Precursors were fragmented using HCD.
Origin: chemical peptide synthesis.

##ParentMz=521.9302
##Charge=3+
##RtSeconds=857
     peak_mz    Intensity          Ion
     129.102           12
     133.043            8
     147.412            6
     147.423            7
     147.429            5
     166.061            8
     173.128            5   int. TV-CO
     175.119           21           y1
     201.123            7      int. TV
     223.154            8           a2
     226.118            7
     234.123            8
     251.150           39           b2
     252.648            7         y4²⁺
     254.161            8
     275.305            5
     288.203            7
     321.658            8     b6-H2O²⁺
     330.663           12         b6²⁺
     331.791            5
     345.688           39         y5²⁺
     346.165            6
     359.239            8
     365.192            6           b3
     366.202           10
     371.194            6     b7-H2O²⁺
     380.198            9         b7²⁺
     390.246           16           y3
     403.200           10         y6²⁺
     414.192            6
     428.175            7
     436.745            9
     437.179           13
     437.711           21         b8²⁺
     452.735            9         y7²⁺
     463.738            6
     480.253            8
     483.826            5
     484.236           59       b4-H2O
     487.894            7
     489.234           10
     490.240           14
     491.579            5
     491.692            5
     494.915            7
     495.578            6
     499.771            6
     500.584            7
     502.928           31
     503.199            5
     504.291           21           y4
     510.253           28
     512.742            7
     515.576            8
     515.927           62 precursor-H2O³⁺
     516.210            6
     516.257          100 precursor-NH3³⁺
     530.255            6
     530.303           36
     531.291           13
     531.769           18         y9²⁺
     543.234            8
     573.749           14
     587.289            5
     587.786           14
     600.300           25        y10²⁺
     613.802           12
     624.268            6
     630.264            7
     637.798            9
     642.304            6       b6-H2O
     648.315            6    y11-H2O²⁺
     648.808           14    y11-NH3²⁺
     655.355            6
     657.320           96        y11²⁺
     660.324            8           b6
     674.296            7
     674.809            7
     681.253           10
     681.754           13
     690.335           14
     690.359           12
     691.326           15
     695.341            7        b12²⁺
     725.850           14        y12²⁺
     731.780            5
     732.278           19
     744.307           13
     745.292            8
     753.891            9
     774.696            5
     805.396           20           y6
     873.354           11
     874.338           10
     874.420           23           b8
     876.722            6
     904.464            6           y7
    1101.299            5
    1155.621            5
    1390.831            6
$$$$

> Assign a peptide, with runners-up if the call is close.
  LHNHGTVDWNSKR - 0.99

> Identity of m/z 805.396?
Peak at m/z 805.396, assigned y6: the last 6 residues (DWNSKR), charge 1+.

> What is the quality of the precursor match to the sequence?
-0.9 ppm, based on a calculated m/z of 521.9307.